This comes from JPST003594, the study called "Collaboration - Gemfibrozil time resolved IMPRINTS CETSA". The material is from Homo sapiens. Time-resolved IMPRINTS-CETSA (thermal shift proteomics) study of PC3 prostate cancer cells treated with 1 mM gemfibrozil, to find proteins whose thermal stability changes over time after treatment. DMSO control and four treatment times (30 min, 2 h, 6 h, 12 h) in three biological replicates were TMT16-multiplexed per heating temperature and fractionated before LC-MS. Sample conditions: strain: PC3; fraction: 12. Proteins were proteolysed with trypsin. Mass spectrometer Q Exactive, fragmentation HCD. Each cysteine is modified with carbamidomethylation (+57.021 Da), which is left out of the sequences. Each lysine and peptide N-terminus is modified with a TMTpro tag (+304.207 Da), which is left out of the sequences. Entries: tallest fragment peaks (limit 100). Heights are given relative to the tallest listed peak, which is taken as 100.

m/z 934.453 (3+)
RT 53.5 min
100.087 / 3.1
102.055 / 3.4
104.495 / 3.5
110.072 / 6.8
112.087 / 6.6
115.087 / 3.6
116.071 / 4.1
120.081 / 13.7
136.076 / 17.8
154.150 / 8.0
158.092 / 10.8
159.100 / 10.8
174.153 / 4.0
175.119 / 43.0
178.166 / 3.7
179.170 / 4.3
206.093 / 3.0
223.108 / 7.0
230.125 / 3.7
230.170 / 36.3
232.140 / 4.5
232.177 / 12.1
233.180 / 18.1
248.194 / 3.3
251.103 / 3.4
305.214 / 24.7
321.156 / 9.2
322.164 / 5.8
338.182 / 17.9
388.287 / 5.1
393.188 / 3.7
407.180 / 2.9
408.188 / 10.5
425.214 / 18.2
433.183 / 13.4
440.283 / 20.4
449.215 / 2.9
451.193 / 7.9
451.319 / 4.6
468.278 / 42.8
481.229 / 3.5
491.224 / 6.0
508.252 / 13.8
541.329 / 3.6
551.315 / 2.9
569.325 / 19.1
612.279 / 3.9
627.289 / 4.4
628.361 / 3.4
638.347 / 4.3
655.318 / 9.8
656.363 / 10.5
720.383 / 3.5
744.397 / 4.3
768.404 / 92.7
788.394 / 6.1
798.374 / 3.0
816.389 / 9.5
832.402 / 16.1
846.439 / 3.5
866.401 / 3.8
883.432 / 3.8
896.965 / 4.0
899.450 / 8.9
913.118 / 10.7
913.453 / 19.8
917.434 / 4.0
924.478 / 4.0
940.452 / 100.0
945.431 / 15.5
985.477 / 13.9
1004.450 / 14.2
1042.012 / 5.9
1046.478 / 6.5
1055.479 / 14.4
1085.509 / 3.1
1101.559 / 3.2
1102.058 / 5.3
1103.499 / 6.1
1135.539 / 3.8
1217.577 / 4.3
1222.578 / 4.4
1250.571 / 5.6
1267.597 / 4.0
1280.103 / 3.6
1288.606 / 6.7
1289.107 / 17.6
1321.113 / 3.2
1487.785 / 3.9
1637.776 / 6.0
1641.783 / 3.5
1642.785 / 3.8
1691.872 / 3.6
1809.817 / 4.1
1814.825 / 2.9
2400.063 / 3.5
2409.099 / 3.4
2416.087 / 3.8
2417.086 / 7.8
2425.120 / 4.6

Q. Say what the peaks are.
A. 102.055 -> imm(E), 112.087 -> imm(R-NH3), 120.081 -> imm(F), 136.076 -> imm(Y), 158.092 -> y1-NH3, 175.119 -> y1, 305.214 -> whole tag, 321.156 -> y2-NH3, 338.182 -> y2, 408.188 -> y3-NH3, 425.214 -> y3, 440.283 -> a1, 468.278 -> b1, 508.252 -> y4-CH4SO, 541.329 -> a2, 551.315 -> b2-H2O, 569.325 -> b2, 628.361 -> a3, 638.347 -> b3-H2O, 655.318 -> y5-CH4SO, 656.363 -> b3, 720.383 -> KDGD internal, 768.404 -> y6-CH4SO, 788.394 -> a4, 798.374 -> b4-H2O, 816.389 -> b4, 832.402 -> y6, 883.432 -> y7-CH4SO, 899.450 -> b10 2+, 913.118 -> p-CH4SO 3+, 913.453 -> p-CH4SO 3+ 13C, 917.434 -> a5, 940.452 -> y8-CH4SO, 945.431 -> b5, 985.477 -> b12 2+, 1004.450 -> y8, 1042.012 -> b13 2+, 1046.478 -> b6, 1055.479 -> y9-CH4SO, 1103.499 -> b7, 1222.578 -> a8, 1250.571 -> b8, 1487.785 -> y10-CH4SO, 1691.872 -> y12-CH4SO

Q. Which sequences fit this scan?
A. {"YTSCETGFKDGDLFM[Oxidation]SYR": "confident, 99%"}

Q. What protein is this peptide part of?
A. Cytosolic purine 5'-nucleotidase (NT5C2, P49902), residues 178 to 195.

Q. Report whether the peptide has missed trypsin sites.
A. Cleavage was missed after K9, for a total of 1.

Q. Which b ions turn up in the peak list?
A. b1, b2, b3, b4, b5, b6, b7, b8, b10, b12 and b13.